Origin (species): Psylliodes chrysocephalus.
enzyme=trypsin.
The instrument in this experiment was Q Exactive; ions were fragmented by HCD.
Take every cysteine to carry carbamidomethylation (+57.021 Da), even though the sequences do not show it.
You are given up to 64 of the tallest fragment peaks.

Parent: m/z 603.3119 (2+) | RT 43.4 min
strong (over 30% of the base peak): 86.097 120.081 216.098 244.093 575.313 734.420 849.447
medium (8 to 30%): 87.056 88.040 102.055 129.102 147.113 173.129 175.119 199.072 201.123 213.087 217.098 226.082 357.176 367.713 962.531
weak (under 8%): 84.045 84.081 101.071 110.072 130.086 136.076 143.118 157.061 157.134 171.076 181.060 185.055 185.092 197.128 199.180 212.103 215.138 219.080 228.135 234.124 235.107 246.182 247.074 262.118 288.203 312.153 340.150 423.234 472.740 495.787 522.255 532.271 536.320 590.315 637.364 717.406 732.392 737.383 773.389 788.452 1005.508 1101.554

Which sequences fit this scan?
NEIDPTLTFR
Confidence in the match: near certain

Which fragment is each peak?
[(84.045, "Imm-E-H2O"), (86.097, "Imm-L/I"), (87.056, "a1"), (88.040, "Imm-D"), (102.055, "Imm-E"), (120.081, "Imm-F"), (175.119, "y1"), (185.092, "internal DP-CO"), (197.128, "internal TL-H2O"), (213.087, "internal DP"), (215.138, "internal TL"), (216.098, "a2"), (226.082, "b2-H2O"), (244.093, "b2"), (340.150, "b3-NH3"), (357.176, "b3"), (367.713, "y6^2"), (423.234, "y3"), (536.320, "y4"), (637.364, "y5"), (734.420, "y6"), (849.447, "y7"), (962.531, "y8")]

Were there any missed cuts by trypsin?
None.

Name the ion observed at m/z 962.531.
m/z: 962.531 | Ion: y8 | Description: the last 8 residues (IDPTLTFR), charge 1+

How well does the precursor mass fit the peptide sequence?
The mass error is +0.4 ppm, as the calculated m/z is 603.3117.

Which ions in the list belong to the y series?
y1, y3, y4, y5, y6, y7 and y8.